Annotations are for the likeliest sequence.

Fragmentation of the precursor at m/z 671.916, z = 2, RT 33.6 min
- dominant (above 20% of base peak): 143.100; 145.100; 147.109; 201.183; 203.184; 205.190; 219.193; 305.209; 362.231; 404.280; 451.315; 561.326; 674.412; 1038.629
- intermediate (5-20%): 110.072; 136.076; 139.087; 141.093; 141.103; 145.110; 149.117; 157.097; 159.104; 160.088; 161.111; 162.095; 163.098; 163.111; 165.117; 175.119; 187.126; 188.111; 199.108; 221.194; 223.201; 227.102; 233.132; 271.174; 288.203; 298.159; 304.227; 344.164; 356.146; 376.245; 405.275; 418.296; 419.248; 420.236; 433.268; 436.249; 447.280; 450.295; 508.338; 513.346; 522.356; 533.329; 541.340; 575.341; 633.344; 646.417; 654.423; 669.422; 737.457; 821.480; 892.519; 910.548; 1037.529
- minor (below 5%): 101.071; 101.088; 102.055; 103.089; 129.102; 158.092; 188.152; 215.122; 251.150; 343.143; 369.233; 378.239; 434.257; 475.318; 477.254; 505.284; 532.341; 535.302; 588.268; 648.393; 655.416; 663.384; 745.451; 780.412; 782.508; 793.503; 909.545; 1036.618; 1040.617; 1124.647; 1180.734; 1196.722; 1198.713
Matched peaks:
- 451.315: y1 +K(+304.21)
- 522.356: y2 +A
- 669.422: y3 +F
- 782.508: y4 +L
- 910.548: y5 +Q
- 362.231: b1 +(+304.21)-G
- 433.268: b2 +A
- 561.326: b3 +Q
- 674.412: b4 +L
- 821.480: b5 +F
- 892.519: b6 +A
- 447.280: y5-NH3²⁺
- 405.275: a2
- 533.329: a3
- 646.417: a4
- 101.071: imm(Q)
Best match: (+304.21)-GAQLFAK(+304.21)
P(correct): 98%
Mods: an iTRAQ 8-plex tag on the N-terminus and an iTRAQ 8-plex tag on K7; Molecular formula: C48[13C]14H103N15[15N]2O15; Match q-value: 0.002; From protein: Synaptopodin-2 (SYNPO2, Q9UMS6); Position in protein: 872-878; Protein's organism: Homo sapiens

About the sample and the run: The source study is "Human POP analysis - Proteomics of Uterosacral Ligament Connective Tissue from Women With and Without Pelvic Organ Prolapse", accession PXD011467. The sample was sourced from Homo sapiens. The sample: material: uterosacral ligament connective tissue. The protein sample was treated with trypsin for digestion. Spectrometer: Q Exactive.